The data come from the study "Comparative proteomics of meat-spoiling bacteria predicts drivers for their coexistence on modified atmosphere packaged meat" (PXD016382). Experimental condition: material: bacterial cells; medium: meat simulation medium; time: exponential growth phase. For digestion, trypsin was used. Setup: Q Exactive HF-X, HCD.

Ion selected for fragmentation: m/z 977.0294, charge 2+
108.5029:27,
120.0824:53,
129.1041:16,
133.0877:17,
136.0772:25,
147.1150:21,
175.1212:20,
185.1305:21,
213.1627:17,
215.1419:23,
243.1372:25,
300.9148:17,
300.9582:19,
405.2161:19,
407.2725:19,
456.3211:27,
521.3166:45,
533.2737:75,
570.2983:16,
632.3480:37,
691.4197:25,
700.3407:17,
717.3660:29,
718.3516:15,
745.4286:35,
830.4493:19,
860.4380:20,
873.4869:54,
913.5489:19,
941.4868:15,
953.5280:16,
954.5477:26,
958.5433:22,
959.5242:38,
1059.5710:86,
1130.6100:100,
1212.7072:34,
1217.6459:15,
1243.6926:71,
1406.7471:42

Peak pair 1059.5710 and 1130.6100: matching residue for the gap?
Delta = 71.0390; match: alanine (A) (residue mass 71.0371).

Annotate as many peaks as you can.
y1 +R (175.1212), y3 +TE (405.2161), y5 +GA (533.2737), y6 +V (632.3480), y7 +I (745.4286), y8 +Q (873.4869), y9 +W (1059.5710), y10 +A (1130.6100), y11 +L (1243.6926), y12 +Y (1406.7471), b2 +LA (185.1305), IV internal (213.1627), immonium F (120.0824), immonium Y (136.0772)

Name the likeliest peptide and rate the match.
LAFSQYLAWQIVGATER 0.99

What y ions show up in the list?
y1, y3, y5, y6, y7, y8, y9, y10, y11 and y12.

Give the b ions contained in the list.
b2.

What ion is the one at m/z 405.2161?
Assignment for m/z 405.2161: y3, i.e. the last 3 residues (TER), charge 1+.